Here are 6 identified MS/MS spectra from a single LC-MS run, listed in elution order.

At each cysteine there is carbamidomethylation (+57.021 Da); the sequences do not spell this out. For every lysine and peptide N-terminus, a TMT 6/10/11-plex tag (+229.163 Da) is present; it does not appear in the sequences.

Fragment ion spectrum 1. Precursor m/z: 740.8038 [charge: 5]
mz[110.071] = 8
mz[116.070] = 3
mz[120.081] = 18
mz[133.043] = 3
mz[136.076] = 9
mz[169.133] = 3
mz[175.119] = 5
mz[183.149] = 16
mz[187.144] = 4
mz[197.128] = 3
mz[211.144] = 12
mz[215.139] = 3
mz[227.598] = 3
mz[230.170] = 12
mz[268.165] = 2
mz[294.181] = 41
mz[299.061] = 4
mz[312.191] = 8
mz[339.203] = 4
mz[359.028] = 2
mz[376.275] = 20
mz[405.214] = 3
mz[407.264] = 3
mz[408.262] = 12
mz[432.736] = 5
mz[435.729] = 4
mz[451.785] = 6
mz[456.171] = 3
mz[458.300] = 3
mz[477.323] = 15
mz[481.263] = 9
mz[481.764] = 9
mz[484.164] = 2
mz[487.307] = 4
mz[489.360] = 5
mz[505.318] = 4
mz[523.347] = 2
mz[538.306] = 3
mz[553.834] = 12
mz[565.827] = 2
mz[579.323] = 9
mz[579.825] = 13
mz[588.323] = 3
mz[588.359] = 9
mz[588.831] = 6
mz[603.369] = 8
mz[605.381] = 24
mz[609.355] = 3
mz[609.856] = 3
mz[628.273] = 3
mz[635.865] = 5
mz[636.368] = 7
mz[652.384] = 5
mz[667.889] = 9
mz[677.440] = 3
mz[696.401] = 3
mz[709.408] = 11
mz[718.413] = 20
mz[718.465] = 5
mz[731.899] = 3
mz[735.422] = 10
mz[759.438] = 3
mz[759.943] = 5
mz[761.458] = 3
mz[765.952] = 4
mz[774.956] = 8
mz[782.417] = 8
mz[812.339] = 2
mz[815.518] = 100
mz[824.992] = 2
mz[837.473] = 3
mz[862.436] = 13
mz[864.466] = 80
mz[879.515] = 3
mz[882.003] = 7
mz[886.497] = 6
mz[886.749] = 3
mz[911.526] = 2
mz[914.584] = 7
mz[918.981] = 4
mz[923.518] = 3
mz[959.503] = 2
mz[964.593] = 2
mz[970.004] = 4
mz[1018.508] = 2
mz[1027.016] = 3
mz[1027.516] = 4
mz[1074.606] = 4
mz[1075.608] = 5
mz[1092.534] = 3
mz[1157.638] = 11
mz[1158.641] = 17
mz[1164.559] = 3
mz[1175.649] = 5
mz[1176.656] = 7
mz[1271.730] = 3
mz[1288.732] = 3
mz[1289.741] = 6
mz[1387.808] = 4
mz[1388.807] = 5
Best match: VKEYQVETIVDTLCTNMLSDKEQLR
Match confidence: 0.99
Competing matches: none
Precursor mass error: -0.1 ppm
Bonds covered: 14 of 24
From protein: Cullin-associated NEDD8-dissociated protein 1 (Cand1, Q6ZQ38)
Protein positions: 79-103
Assignments: imm. C(cam) at 133.043, imm. Y at 136.076, y1 at 175.119, tag ion at 230.170, y5++ at 451.785, b5++ at 553.834, b6++ at 603.369, y8++ at 609.355, y8++ isotope at 609.856, b7++ at 667.889, b8-H2O++ at 709.408, b8++ at 718.413, y10++ at 731.899, b9-H2O++ at 765.952, b9++ at 774.956, y11++ at 782.417, y12++ at 862.436, b11++ at 882.003, y13++ at 918.981, b12-H2O++ at 923.518, y15-NH3++ at 1018.508, y15++ at 1027.016, y15++ isotope at 1027.516

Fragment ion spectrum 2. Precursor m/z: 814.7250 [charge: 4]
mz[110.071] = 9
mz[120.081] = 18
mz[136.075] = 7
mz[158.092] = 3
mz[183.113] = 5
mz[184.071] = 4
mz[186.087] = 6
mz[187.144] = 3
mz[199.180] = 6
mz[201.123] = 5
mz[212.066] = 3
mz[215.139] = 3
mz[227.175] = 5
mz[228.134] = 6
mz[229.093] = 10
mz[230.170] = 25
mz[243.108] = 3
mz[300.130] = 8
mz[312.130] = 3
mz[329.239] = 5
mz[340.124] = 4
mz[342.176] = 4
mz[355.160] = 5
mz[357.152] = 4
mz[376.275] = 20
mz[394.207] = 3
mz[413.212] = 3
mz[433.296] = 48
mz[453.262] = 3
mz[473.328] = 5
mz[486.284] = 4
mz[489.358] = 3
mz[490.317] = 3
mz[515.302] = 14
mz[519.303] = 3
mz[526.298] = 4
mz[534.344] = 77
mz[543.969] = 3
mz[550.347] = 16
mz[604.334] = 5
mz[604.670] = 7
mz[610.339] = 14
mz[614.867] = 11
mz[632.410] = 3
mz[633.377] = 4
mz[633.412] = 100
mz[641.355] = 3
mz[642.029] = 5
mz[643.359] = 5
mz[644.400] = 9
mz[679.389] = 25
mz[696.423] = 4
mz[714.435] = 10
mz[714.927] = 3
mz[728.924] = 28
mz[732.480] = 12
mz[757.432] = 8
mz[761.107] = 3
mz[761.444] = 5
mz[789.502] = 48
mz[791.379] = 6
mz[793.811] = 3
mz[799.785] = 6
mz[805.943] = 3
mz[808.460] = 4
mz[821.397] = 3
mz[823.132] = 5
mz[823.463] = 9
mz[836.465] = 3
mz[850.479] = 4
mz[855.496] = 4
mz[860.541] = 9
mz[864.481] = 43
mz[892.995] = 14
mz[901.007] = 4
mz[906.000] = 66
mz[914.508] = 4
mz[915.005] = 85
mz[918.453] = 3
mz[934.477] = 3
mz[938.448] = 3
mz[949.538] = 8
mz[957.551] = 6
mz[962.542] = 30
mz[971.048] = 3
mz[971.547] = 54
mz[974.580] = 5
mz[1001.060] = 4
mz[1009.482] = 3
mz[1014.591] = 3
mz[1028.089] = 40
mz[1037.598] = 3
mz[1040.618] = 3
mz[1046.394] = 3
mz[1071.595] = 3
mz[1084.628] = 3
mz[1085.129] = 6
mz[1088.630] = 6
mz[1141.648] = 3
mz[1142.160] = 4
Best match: VADQVKEEVGDVTILINNAGVVTGK
Match confidence: 0.99
Competing matches: none
Precursor mass error: +0.4 ppm
Bonds covered: 21 of 24
From protein: Short-chain dehydrogenase/reductase family 16C member 6 (Sdr16c6, Q05A13)
Protein positions: 104-128
Assignments: internal NA-CO at 158.092, internal VT-H2O at 183.113, internal NA at 186.087, internal TI-CO at 187.144, internal IL-CO at 199.180, internal VT at 201.123, internal TI at 215.139, internal IL at 227.175, internal QV at 228.134, internal NN at 229.093, tag ion at 230.170, internal NAG at 243.108, internal NNA at 300.130, b1 at 329.239, internal INN at 342.176, internal NNAG at 357.152, y1 at 376.275, internal INNA at 413.212, y2 at 433.296, b3 at 515.302, y3 at 534.344, b6++ at 550.347, b7++ at 614.867, y4 at 633.412, b4 at 643.359, b8++ at 679.389, y12++ at 714.435, b9++ at 728.924, y5 at 732.480, b10++ at 757.432, y6 at 789.502, b11-H2O++ at 805.943, y7 at 860.541, b12++ at 864.481, b13-H2O++ at 906.000, b13++ at 915.005, y8-NH3 at 957.551, b14-H2O++ at 962.542, b14++ at 971.547, y8 at 974.580, b15++ at 1028.089, y9-NH3 at 1071.595, b16++ at 1084.628, b16++ isotope at 1085.129, y9 at 1088.630, b17++ at 1141.648, b17++ isotope at 1142.160

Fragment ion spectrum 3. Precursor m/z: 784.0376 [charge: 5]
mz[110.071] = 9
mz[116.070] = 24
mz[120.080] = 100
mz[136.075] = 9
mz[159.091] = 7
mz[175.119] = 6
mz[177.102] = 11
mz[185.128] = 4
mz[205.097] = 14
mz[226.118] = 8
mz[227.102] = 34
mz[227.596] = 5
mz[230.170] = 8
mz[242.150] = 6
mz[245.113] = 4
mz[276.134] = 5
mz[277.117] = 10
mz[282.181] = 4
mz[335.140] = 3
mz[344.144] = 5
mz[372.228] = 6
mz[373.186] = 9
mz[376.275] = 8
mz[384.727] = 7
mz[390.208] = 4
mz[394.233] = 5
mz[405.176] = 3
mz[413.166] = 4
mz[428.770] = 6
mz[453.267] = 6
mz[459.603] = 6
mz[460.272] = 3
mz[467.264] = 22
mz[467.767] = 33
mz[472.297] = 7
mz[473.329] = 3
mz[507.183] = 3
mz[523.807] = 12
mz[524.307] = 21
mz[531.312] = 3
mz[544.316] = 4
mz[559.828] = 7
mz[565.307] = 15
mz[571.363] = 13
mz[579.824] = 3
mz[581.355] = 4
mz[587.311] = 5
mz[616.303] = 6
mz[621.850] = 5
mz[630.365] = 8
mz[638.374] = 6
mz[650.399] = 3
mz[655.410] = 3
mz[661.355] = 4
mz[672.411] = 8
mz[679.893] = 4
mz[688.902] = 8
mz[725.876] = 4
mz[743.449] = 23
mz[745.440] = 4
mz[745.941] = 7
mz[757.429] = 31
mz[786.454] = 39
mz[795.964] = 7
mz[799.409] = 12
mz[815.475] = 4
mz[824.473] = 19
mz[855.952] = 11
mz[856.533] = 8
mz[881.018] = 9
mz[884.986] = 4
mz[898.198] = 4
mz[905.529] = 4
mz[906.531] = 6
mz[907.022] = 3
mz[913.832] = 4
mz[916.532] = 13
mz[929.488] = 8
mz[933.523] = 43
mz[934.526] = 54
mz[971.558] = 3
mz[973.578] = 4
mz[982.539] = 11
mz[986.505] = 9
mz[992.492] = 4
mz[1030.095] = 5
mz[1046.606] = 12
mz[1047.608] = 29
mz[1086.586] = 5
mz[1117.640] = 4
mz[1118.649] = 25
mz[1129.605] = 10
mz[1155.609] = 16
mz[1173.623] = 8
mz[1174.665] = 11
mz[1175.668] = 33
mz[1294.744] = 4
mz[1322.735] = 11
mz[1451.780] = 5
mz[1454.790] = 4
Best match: SLPYKGGNTLTGLALNFIFENSFKPEAGSR
Match confidence: 0.99
Competing matches: none
Precursor mass error: +0.3 ppm
Bonds covered: 17 of 29
From protein: Collagen alpha-1(XIV) chain (Col14a1, Q80X19)
Protein positions: 228-257
Assignments: imm. F at 120.080, imm. Y at 136.075, y1 at 175.119, tag ion at 230.170, internal GLA at 242.150, y4-NH3 at 373.186, y4 at 390.208, b7++ at 581.355, y6 at 616.303, b8++ at 638.374, y10++ at 661.355, b9-H2O++ at 679.893, b9++ at 688.902, y11++ at 725.876, b10++ at 745.440, b10++ isotope at 745.941, b11++ at 795.964, y12++ at 799.409, b12-H2O++ at 815.475, b12++ at 824.473, y13++ at 855.952, b13++ at 881.018, b14++ at 916.532, y14++ at 929.488, y15++ at 986.505, b16++ at 1030.095
Looks chimeric with: EIVTNFLAGFEP, charge 2, m/z 783.42; its peaks: y1 at 116.070, y2 at 245.113, b2 at 472.297, b3 at 571.363, b4 at 672.411, b5 at 786.454, b6 at 933.523, b7 at 1046.606, b8 at 1117.640, b9 at 1174.665

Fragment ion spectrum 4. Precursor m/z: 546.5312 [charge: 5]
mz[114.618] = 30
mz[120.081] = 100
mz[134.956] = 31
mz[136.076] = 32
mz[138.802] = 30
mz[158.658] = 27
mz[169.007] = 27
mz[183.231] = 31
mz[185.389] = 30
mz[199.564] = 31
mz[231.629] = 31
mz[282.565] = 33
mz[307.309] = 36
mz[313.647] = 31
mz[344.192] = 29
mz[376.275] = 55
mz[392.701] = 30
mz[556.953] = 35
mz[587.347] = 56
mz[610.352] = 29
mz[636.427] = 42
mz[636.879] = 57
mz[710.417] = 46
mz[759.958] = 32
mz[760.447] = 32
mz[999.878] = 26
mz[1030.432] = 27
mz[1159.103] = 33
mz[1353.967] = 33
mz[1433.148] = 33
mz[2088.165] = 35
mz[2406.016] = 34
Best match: KLEQDTVFVLANYILFK
Match confidence: 0.90
Competing matches: none
Precursor mass error: +0.5 ppm
Bonds covered: 5 of 16
From protein: Alpha-1-antitrypsin 1-5 (Serpina1e, Q00898)
Protein positions: 193-209
Assignments: imm. F at 120.081, imm. Y at 136.076, y1 at 376.275, b6++ at 587.347, y3 at 636.427, b7++ at 636.879, b8++ at 710.417

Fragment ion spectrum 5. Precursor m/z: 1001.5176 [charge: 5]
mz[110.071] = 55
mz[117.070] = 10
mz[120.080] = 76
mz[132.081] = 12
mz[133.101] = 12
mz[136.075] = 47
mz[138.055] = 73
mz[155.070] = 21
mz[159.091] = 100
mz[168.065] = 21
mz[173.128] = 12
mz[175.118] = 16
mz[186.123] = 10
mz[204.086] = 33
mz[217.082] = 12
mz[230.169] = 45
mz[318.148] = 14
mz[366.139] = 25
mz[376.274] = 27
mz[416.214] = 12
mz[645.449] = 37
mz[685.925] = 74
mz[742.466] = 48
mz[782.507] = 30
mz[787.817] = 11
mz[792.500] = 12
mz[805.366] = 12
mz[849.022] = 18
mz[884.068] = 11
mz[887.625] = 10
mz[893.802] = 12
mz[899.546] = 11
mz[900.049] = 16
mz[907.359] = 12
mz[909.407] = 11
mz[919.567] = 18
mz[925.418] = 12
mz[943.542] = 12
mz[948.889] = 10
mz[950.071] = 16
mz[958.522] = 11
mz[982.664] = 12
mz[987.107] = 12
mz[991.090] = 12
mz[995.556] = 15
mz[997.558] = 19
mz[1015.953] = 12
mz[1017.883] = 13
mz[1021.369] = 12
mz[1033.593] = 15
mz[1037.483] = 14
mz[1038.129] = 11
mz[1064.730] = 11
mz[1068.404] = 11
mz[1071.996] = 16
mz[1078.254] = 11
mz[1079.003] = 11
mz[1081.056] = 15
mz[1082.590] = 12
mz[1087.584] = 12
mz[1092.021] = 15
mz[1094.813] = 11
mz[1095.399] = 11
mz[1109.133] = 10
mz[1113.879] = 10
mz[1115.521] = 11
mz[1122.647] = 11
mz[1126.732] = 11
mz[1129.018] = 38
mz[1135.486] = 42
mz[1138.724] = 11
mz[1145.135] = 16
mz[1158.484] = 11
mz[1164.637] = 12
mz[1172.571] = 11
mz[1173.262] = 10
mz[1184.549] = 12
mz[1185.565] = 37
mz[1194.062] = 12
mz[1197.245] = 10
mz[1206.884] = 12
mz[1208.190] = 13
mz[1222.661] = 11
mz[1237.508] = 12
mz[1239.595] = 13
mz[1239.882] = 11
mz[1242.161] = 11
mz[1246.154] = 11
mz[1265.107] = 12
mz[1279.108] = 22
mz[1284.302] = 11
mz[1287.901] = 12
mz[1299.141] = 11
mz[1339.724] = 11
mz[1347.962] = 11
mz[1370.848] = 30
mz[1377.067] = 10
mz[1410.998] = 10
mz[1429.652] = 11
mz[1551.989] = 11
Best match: SVNCDSQDPTVSHPEFLNLWWDTFTTNVLPLLQHHGLVK
Match confidence: 0.90
Competing matches: none
Precursor mass error: +0.7 ppm
Bonds covered: 14 of 38
From protein: Glycogenin-1 (Gyg1, Q9R062)
Protein positions: 230-268
Assignments: imm. H at 110.071, imm. F at 120.080, imm. W at 159.091, tag ion at 230.169, y1 at 376.274, internal TTNV at 416.214, y4 at 645.449, y10++ at 685.925, y11++ at 742.466, y5 at 782.507, b5 at 805.366, y13++ at 849.022, y14++ at 899.546, y14++ isotope at 900.049, y6 at 919.567, y15++ at 950.071, b17++ at 1071.996, b18++ at 1129.018, b8 at 1135.486, b19++ at 1185.565, y10 at 1370.848

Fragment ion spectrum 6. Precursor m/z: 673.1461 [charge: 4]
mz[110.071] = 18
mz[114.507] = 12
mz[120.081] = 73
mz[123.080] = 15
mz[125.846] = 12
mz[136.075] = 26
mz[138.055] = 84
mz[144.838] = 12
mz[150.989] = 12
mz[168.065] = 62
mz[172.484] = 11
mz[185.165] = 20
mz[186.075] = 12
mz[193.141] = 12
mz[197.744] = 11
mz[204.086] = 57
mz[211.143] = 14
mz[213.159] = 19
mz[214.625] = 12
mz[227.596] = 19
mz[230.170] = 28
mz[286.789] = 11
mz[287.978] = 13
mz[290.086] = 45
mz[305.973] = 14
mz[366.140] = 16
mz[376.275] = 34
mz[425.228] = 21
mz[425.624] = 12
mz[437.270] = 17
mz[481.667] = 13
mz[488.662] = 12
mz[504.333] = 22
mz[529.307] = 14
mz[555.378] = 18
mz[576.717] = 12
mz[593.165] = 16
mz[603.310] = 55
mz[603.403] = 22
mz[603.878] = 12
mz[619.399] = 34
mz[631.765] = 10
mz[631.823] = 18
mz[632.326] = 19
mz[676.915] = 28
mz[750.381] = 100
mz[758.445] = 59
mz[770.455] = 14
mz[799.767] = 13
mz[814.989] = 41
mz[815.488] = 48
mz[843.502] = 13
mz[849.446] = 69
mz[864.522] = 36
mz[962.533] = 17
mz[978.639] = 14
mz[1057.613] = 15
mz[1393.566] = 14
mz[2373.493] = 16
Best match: GMGGAFVLVLYDEIKKYV
Match confidence: 0.90
Competing matches: none
Precursor mass error: +0.7 ppm
Bonds covered: 8 of 17
From protein: ADP/ATP translocase 1 (Slc25a4, P48962)
Protein positions: 281-298
Assignments: imm. F at 120.081, imm. Y at 136.075, tag ion at 230.170, b5 at 603.310, y6++ at 619.399, y7++ at 676.915, b6 at 750.381, y8++ at 758.445, y9++ at 814.989, y9++ isotope at 815.488, b7 at 849.446, y10++ at 864.522, b8 at 962.533, y4-NH3 at 978.639

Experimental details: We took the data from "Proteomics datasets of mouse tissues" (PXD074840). The biological material was derived from Mus musculus. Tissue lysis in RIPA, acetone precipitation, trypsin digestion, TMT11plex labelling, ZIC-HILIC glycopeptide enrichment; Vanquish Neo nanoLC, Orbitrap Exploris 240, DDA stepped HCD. The protein sample was treated with trypsin for digestion. Which instrument and fragmentation? Orbitrap Exploris 240 and HCD.